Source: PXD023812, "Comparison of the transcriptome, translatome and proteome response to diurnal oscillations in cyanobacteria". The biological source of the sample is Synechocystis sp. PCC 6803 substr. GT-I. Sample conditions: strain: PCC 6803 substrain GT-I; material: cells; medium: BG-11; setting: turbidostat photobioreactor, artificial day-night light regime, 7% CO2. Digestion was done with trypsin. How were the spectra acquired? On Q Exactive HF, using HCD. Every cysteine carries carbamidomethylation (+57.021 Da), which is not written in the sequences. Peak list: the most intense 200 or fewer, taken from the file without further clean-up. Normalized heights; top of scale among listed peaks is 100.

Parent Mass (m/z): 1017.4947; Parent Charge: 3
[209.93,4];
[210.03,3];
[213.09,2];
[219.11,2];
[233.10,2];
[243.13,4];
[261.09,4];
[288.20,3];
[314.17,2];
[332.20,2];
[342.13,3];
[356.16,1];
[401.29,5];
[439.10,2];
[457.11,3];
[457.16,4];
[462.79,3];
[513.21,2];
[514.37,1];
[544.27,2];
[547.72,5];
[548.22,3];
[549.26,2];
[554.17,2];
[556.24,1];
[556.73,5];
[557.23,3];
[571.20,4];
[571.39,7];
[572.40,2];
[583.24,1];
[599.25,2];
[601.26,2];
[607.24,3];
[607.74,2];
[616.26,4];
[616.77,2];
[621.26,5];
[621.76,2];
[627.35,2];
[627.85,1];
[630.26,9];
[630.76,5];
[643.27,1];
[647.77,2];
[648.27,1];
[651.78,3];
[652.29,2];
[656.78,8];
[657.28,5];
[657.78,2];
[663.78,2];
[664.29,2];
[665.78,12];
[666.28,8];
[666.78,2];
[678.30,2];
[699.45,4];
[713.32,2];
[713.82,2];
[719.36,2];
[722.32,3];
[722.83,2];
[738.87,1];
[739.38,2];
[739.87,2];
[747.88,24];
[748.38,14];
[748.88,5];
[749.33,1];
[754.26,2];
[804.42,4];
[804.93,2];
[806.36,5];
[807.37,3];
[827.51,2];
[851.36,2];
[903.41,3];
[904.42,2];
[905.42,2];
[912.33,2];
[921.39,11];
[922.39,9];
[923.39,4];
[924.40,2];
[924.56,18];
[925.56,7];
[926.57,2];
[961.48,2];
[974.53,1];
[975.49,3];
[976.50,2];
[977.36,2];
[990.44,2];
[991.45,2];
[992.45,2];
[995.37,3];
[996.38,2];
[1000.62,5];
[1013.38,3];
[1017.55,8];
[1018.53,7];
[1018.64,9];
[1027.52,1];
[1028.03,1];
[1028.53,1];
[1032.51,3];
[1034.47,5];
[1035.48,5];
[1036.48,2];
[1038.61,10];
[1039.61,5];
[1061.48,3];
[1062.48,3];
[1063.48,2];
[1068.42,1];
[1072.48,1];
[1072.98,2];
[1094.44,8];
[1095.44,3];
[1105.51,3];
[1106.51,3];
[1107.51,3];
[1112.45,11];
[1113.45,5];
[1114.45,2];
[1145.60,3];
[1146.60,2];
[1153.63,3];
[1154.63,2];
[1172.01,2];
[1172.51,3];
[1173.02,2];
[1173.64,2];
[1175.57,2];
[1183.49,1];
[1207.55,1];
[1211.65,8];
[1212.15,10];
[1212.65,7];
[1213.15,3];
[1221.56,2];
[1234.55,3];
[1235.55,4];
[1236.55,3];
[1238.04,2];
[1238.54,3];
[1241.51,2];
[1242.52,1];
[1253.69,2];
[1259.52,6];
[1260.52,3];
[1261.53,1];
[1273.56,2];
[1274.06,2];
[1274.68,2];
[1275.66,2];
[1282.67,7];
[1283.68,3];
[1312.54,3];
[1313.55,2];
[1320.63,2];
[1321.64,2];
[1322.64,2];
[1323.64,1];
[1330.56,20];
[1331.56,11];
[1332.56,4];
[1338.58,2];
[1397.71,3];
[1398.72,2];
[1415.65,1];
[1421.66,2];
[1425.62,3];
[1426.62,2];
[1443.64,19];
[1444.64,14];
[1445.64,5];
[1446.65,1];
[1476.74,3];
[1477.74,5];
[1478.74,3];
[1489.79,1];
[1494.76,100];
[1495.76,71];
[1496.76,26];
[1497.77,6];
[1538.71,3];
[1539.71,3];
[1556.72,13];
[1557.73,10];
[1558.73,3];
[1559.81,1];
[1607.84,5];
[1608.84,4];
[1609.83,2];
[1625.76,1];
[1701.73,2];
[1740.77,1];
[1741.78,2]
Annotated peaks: y2 (288.20) | y3 (401.29) | y4 (514.37) | y5 (571.39) | y6 (699.45) | y7 (827.51) | y8 (924.56) | y8 2+ (462.79) | y9 (1038.61) | y10 (1153.63) | y11 (1282.67) | y12 (1397.71) | y13 (1494.76) | y13 2+ (747.88) | y14 (1607.84) | y14 2+ (804.42) | b6 (754.26) | b8 (912.33) | b9 (1013.38) | b10 (1112.45) | b10 2+ (556.73) | b11 (1259.52) | b11 2+ (630.26) | b12 (1330.56) | b12 2+ (665.78) | b13 (1443.64) | b13 2+ (722.32) | b14 (1556.72) | y13-H2O (1476.74) | y13-NH3 (1477.74) | y13-H2O 2+ (738.87) | b9-H2O (995.37) | b10-H2O (1094.44) | b10-H2O 2+ (547.72) | b11-H2O (1241.51) | b11-H2O 2+ (621.26) | b12-H2O (1312.54) | b12-H2O 2+ (656.78) | b13-H2O (1425.62) | b13-H2O 2+ (713.32) | b14-H2O (1538.71) | a13 (1415.65) | int PD (213.09) | int FA (219.11) | int FAL (332.20) | int PDE (342.13) | int PDED (457.16) | int PDEDN (571.20) | b10-H2O 2+ isotope (548.22) | b10 2+ isotope (557.23) | y5 isotope (572.40) | b11-H2O 2+ isotope (621.76) | b11 2+ isotope (630.76) | b12-H2O 2+ isotope (657.28) | b12-H2O 2+ 2nd isotope (657.78) | b12 2+ isotope (666.28) | b12 2+ 2nd isotope (666.78) | b13-H2O 2+ isotope (713.82) | b13 2+ isotope (722.83) | y13 2+ isotope (748.38) | y13 2+ 2nd isotope (748.88) | y14 2+ isotope (804.93) | y8 isotope (925.56) | y8 2nd isotope (926.57) | b9-H2O isotope (996.38) | y9 isotope (1039.61) | b10-H2O isotope (1095.44) | b10 isotope (1113.45) | b10 2nd isotope (1114.45) | y10 isotope (1154.63) | b11-H2O isotope (1242.52) | b11 isotope (1260.52) | b11 2nd isotope (1261.53) | y11 isotope (1283.68) | b12 isotope (1331.56) | b12 2nd isotope (1332.56) | y12 isotope (1398.72) | b13-H2O isotope (1426.62) | b13 isotope (1444.64) | b13 2nd isotope (1445.64) | b13 3rd isotope (1446.65) | y13-NH3 isotope (1478.74) | y13 isotope (1495.76) | y13 2nd isotope (1496.76) | y13 3rd isotope (1497.77) | b14-H2O isotope (1539.71) | b14 isotope (1557.73) | b14 2nd isotope (1558.73) | y14 isotope (1608.84) | y14 2nd isotope (1609.83)
Proposed sequence: EDENHEGTTVFALIPDEDNPQQGLLLR
Confidence in the match: confident, 99%
Modifications: none
Precursor mass error: -0.2 ppm
Organism: Synechocystis sp.